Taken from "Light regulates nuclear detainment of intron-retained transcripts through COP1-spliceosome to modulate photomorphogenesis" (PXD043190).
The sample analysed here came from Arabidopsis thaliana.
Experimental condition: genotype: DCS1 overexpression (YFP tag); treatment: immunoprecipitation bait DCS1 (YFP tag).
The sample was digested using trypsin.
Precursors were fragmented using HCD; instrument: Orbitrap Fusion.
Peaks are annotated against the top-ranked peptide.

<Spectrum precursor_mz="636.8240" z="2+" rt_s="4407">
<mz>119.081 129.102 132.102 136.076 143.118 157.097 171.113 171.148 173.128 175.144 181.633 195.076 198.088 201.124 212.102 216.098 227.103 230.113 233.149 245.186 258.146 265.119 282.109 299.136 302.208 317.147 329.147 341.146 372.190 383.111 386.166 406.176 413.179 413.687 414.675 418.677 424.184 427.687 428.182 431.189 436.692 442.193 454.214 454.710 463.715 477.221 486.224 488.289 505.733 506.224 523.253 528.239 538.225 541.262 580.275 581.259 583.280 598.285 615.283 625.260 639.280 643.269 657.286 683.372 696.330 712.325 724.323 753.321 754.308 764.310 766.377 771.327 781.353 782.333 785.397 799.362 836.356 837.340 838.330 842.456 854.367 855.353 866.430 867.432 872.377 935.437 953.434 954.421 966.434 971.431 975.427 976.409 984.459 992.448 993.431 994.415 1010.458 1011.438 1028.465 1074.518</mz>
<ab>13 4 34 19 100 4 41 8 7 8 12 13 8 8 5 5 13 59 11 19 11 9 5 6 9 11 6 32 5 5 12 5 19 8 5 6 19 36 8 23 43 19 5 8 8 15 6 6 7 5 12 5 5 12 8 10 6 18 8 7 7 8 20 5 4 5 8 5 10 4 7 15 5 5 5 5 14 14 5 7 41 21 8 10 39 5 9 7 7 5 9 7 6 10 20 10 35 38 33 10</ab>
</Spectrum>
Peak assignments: 132.10 (y1); 245.19 (y2); 302.21 (y3); 842.46 (y8); 230.11 (b2); 317.15 (b3); 431.19 (b4); 528.24 (b5); 657.29 (b6); 771.33 (b7); 872.38 (b8); 971.43 (b9); 1028.47 (b10); 212.10 (b2-18); 299.14 (b3-18); 413.18 (b4-18); 639.28 (b6-18); 753.32 (b7-18); 754.31 (b7-17); 854.37 (b8-18); 855.35 (b8-17); 953.43 (b9-18); 954.42 (b9-17); 1010.46 (b10-18); 1011.44 (b10-17); 258.15 (int(TVG)); 341.15 (int(NPE)); 372.19 (int(NTVG)); 442.19 (int(PENT)); 541.26 (int(PENTV)); 598.29 (int(PENTVG))
Possible peptides:
#1 TQSNPENTVGIL, confident
Monoisotopic mass: 1271.6357 Da | Matched intensity: 43% | Bond coverage: 10 of 11 | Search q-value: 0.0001 | Neutral mass: 1271.633 Da | Specificity: one end was not made by the enzyme | Residues the ladder does not order: T1-Q2